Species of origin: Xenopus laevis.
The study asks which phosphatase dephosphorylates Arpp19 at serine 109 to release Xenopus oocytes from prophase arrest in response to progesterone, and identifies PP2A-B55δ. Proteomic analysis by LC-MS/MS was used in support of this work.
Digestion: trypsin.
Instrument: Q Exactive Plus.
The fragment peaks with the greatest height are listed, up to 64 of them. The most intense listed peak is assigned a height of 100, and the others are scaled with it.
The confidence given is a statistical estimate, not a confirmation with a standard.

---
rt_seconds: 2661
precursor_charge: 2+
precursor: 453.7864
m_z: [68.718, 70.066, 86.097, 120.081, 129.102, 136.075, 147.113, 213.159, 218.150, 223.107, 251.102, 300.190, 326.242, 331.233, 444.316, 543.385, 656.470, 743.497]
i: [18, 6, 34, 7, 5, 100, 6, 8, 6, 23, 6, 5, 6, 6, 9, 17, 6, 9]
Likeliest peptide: YSIVLLAK, probability 99%
PTMs: none
Chemical formula: C44H75N9O11
Mass error: -0.4 ppm
Intensity explained: 89%
Precursor neutral mass: 905.558 Da
Ions assigned: {"147.113": "y1", "218.150": "y2", "331.233": "y3", "444.316": "y4", "543.385": "y5", "656.470": "y6", "743.497": "y7", "251.102": "b2", "129.102": "y1-H2O", "223.107": "a2", "213.159": "internal IV", "300.190": "internal SIV", "326.242": "internal IVL", "86.097": "immonium L/I", "136.075": "immonium Y"}